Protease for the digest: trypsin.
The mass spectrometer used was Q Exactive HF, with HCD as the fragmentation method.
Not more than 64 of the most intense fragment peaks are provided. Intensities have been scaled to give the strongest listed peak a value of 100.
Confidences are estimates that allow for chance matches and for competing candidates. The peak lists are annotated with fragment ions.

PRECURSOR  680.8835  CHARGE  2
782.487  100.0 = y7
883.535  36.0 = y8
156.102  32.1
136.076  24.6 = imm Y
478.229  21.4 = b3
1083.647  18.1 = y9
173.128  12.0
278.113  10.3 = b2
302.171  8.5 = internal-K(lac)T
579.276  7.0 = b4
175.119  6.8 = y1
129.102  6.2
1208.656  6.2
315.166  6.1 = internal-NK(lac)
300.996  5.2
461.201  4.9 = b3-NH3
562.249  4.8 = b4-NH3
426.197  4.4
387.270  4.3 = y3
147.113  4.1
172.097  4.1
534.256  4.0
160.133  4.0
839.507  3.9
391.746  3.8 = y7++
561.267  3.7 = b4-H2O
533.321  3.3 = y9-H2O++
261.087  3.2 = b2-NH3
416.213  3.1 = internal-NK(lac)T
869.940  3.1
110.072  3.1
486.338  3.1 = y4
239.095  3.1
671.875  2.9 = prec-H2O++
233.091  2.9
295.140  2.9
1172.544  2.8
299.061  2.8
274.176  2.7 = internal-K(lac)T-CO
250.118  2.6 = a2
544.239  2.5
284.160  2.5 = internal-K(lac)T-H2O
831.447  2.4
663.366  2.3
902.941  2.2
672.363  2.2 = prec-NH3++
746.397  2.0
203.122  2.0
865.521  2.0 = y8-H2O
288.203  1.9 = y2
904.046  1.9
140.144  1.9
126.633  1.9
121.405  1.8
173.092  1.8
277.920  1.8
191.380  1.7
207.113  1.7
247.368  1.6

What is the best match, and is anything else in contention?
* YNK(lac)TPAQVVLR 0.90

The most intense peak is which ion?
Ion: y7. m/z: 782.487. Corresponds to the last 7 residues (PAQVVLR), charge 1+.

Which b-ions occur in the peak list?
b2, b3 and b4.

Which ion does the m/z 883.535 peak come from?
mz=883.535; ion=y8; description=the last 8 residues (TPAQVVLR), charge 1+

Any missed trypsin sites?
None.